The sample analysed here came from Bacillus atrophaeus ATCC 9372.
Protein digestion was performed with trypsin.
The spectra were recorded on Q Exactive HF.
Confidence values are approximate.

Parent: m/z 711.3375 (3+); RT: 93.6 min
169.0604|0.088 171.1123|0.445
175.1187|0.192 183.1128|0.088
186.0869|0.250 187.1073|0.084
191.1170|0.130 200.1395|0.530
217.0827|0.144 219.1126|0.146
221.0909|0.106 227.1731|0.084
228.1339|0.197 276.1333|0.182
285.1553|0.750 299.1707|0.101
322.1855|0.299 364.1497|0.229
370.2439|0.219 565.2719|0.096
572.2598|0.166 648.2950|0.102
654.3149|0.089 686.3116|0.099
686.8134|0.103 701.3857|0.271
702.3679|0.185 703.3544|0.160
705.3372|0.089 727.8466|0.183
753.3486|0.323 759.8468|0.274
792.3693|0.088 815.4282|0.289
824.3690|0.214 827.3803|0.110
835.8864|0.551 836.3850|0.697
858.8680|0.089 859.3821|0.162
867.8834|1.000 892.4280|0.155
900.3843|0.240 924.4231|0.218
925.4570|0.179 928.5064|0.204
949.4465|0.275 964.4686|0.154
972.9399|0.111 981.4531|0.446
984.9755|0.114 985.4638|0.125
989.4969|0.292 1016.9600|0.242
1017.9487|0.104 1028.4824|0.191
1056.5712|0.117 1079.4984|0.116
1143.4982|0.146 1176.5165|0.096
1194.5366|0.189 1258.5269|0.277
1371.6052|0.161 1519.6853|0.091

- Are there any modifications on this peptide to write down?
  Yes; oxidation on M12.

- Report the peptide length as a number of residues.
  18 residues in total.

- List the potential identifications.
  1) VANISEFLDDKM[+15.9949]STNEFR, very strong, 99%

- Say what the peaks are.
  171.1123 → b2
175.1187 → y1
186.0869 → int. AN
200.1395 → int. NI-CO
217.0827 → int. SE
228.1339 → int. NI
285.1553 → b3
299.1707 → int. ANI
322.1855 → y2
364.1497 → int. SEF
565.2719 → y4
572.2598 → y9++
654.3149 → y11-CH4SO++
686.3116 → y11++
686.8134 → y11++ M+1
705.3372 → precursor-H2O+++
727.8466 → y12-CH4SO++
753.3486 → y6
759.8468 → y12++
792.3693 → y13-CH4SO++
824.3690 → y13++
835.8864 → y14-CH4SO++
836.3850 → y7-CH4SO
858.8680 → y14-H2O++
859.3821 → y14-NH3++
867.8834 → y14++
892.4280 → y15-CH4SO++
900.3843 → y7
924.4231 → y15++
949.4465 → y16-CH4SO++
972.9399 → y16-NH3++
981.4531 → y16++
989.4969 → b9
1016.9600 → y17++
1028.4824 → y8
1143.4982 → y9
1194.5366 → y10-CH4SO
1258.5269 → y10
1371.6052 → y11
Further peaks fit a co-eluting peptide: AFFQLNPEQTVK (2+), giving b2 219.1126, y6 701.3857, y7 815.4282, y8 928.5064, y9 1056.5712